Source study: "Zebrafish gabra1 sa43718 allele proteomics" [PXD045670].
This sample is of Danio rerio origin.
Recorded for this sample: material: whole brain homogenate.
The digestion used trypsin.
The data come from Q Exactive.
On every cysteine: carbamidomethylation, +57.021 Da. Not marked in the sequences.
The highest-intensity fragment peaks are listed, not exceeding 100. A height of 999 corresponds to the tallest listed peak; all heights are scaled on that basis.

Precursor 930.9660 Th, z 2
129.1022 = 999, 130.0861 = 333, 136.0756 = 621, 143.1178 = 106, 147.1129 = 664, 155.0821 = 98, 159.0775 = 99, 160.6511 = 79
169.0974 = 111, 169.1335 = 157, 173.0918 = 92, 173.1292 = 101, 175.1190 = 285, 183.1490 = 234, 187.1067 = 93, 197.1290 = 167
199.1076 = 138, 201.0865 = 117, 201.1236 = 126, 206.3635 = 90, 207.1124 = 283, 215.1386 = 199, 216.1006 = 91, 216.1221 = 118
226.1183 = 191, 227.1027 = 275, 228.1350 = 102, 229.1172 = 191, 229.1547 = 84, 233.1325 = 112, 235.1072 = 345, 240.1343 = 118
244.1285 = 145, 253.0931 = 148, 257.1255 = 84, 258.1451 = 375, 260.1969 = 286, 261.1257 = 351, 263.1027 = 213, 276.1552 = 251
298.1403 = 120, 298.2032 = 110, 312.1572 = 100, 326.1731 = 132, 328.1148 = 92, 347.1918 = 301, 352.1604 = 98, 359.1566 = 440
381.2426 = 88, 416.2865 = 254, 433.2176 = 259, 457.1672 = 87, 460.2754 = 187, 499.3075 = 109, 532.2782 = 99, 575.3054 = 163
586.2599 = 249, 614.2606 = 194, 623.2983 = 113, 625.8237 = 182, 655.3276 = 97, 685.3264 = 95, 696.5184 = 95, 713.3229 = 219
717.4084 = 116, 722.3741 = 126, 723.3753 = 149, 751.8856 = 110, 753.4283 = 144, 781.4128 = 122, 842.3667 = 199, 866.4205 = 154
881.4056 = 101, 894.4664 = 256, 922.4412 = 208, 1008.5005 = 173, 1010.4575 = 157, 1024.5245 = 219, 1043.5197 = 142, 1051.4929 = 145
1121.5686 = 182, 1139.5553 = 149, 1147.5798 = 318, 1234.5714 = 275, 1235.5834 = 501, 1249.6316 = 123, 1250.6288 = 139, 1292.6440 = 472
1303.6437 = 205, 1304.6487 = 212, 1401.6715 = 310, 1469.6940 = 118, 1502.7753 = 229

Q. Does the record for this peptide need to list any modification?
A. No modification to report.

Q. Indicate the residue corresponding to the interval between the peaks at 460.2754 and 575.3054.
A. The difference is 115.0300, which corresponds to aspartate (D), residue mass 115.0269.

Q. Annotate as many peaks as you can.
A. y1-H2O at 129.1022; y1 at 147.1129; y12 at 1292.6440; b3 at 359.1566; y2-H2O at 258.1451; y1-NH3 at 130.0861; b13 at 1401.6715; y3 at 347.1918; b2-NH3 at 227.1027; y8 at 894.4664; y2 at 276.1552; y14 at 1502.7753; prec-NH3(2+) at 922.4412; b2-H2O at 226.1183; y4 at 460.2754; y10 at 1121.5686; y9 at 1008.5005; y5 at 575.3054; b11 at 1139.5553; b10-NH3 at 1051.4929; b2 at 244.1285; int. DPI at 326.1731; y6 at 722.3741; y14(2+) at 751.8856; int. DDP at 328.1148

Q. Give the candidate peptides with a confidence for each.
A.
- KDDPIGNLNTAFDIAEK 90%